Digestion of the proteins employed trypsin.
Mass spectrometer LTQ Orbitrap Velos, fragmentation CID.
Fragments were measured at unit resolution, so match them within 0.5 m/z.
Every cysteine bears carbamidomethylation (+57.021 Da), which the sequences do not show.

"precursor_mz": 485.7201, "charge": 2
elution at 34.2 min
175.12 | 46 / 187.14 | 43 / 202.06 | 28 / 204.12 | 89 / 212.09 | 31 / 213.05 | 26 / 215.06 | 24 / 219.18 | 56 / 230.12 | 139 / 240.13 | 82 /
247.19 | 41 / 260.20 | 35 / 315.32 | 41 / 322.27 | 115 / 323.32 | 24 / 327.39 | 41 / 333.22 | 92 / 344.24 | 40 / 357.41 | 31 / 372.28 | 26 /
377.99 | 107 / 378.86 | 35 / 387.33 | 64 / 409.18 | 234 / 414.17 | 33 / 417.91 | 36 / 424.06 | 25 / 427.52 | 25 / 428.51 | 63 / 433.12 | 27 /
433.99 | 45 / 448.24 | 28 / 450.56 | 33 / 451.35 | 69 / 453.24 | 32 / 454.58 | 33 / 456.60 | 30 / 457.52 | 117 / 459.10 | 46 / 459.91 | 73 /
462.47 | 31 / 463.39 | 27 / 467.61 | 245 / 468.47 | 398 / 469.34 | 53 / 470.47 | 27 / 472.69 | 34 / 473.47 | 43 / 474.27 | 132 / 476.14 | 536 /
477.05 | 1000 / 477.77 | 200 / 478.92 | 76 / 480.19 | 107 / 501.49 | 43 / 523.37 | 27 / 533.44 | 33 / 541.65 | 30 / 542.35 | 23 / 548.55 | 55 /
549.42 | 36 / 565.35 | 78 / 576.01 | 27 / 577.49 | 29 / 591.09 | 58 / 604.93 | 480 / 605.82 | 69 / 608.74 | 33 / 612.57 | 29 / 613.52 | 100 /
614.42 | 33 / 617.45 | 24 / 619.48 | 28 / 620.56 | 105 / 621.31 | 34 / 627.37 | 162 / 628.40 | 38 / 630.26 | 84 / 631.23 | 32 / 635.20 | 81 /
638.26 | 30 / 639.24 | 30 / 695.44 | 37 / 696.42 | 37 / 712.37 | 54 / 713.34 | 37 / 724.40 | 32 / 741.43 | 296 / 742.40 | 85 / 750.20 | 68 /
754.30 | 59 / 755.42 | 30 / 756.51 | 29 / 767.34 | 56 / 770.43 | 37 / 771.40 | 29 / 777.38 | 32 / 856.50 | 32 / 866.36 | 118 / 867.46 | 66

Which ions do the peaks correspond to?
y2+ +GK 204.12, y3+ +E 333.22, y4+ +F 480.19, y5+ +F 627.37, y6+ +N 741.43, y7+ +D 856.50, b2+ +ND 230.12, b3+ +N 344.24, b5+ +FF 638.26, b6+ +E 767.34, y2-NH3+ 187.14, y6-NH3+ 724.40, b2-H2O+ 212.09, b4-NH3+ 474.27, b5-NH3+ 621.31, precursor-H2O++ 477.05, y5+ isotope 628.40, y6+ isotope 742.40

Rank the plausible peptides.
NDNFFEGK
Certainty: 99%